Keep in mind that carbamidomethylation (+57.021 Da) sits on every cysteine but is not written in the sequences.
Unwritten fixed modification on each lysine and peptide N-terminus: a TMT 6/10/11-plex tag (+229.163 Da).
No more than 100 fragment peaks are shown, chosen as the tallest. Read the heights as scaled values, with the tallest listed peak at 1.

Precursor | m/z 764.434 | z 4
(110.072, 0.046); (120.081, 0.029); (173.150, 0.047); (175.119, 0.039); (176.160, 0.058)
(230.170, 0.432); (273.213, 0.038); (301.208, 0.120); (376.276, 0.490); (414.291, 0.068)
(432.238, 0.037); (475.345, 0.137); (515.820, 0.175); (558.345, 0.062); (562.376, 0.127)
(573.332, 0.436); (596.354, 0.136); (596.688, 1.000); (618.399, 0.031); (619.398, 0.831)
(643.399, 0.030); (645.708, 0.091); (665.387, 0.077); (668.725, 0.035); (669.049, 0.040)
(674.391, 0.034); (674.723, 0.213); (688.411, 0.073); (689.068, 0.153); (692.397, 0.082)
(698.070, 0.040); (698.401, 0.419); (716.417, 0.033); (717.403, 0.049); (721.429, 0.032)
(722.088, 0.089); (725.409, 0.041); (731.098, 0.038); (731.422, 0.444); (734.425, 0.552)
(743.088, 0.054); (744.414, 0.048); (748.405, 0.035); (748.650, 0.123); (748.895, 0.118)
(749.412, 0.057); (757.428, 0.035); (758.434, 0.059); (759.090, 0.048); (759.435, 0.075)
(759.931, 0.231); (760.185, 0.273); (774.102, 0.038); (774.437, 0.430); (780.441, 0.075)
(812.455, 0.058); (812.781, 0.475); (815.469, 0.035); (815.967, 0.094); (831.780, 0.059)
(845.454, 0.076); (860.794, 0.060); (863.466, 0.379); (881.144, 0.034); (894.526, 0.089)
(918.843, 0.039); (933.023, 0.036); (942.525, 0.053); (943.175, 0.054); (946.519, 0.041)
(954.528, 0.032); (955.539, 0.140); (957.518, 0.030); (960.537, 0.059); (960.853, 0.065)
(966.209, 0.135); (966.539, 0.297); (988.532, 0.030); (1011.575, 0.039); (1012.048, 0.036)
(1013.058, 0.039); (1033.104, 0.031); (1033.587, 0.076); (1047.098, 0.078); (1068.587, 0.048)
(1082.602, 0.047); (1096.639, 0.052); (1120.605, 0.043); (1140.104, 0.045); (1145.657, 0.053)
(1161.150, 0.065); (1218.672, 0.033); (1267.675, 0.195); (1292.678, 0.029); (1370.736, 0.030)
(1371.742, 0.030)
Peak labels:
376.276 y1
475.345 y2
562.376 y3
619.398 y4
734.425 y5
863.466 y6
432.238 y6^2
1120.605 y9
1267.675 y10
748.405 y12^2
955.539 y14^2
1013.058 y15^2
881.144 y19^3
918.843 y20^3
301.208 b1
414.291 b2
558.345 b4
515.820 b6^2
1145.657 b7
573.332 b7^2
894.526 b11^2
596.688 b11^3
645.708 b12^3
1011.575 b13^2
674.723 b13^3
1047.098 b14^2
698.401 b14^3
1096.639 b15^2
731.422 b15^3
1161.150 b16^2
774.437 b16^3
1218.672 b17^2
812.781 b17^3
831.780 b18^3
860.794 b19^3
716.417 y5-H2O
717.403 y5-NH3
845.454 y6-H2O
273.213 a1
759.931 precursor-H2O^4
760.185 precursor-NH3^4
643.399 internal DGKL
120.081 F immonium
230.170 intact tag
Call: AIGSKDDGKLDFSAVEN[+0.9840]GSVK (confidence 0.99)
Elemental formula: C123[13C]16H228N28[15N]4O43
Explained intensity: 73%
Bonds covered: 16 of 20
Protein: Serine/threonine-protein kinase VRK1 (Vrk1, Q80X41)
Location: 330-350
Organism: Mus musculus
Residues the ladder does not order: G3-S4, K5-D6, G8-K9, L10-D11

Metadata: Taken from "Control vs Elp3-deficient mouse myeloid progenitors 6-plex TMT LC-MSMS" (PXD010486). The specimen is from Mus musculus. The study asks how loss of the tRNA-modifying Elongator subunit Elp3 changes the proteome of mouse bone marrow myeloid progenitors. Three pooled control (Elp3fl/fl) and three Elp3-deficient (Elp3fl/fl vav-iCre) samples were labelled with TMT 6-plex, combined and analysed together. Sample details: material: bone marrow myeloid progenitor cells (Lineage- Sca1- Kit+); genotypes mixed: control (Elp3 floxed) and Elp3-deficient (Elp3 floxed vav-iCre), 3 each. Protease used: trypsin. Tandem mass spectra were obtained on Q Exactive.